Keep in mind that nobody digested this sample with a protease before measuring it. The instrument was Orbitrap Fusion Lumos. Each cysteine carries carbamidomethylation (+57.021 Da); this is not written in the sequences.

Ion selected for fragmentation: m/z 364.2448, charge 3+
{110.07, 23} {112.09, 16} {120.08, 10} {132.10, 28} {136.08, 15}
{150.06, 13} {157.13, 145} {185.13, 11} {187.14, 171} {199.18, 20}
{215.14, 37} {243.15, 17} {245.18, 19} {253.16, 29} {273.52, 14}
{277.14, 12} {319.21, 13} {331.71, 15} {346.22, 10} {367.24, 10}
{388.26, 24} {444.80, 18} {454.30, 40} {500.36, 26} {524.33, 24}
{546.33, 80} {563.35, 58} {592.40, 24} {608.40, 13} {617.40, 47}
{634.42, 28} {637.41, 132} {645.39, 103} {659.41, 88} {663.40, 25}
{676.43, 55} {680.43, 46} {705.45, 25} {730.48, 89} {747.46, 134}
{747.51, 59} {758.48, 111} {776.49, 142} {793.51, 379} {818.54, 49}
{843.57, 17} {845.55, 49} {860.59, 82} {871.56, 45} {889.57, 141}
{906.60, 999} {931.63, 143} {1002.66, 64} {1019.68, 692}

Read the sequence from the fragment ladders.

The precursor ion (m/z 364.2448, charge 3+) has a neutral mass of 1089.713 Da.

The y series is read from the C-terminus and starts from water plus a proton (19.018):
y1 132.10: +113.08 = L/I
y2 245.18: +113.08 = L/I
y4 500.36: +255.18 = possibly R + V
y5 637.41: +137.05 = H
y6 793.51: +156.10 = R
y7 906.60: +113.09 = L/I
y8 1019.68: +113.08 = L/I
What is left from the last y ion to MH+: 71.04 = A

b series | from N-terminus | start H+ (1.007):
b2 185.13: +184.12 = possibly A + L/I
b? 747.46: +562.33 = residues left unassigned
Remaining mass between the last b ion and MH+ - H2O: 325.25 = residues left unassigned

b 747.46 plus y 500.36 differs from the neutral mass plus two protons by 156.09 = R
b 747.46 plus y 245.18 differs from the neutral mass plus two protons by 99.09 = V

ALLRHRVLL matches; calculated mass 1089.713 Da. Telling L from I takes more than these masses.

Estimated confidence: secure, 98%
Fragment ions:
110.07 imm. H
112.09 imm. R-NH3
132.10 y1
157.13 a2
185.13 b2
245.18 y2
319.21 y5^2
500.36 y4
563.35 LRHR internal
637.41 y5
747.46 b6
776.49 y6-NH3
793.51 y6
889.57 y7-NH3
906.60 y7
1002.66 y8-NH3
1019.68 y8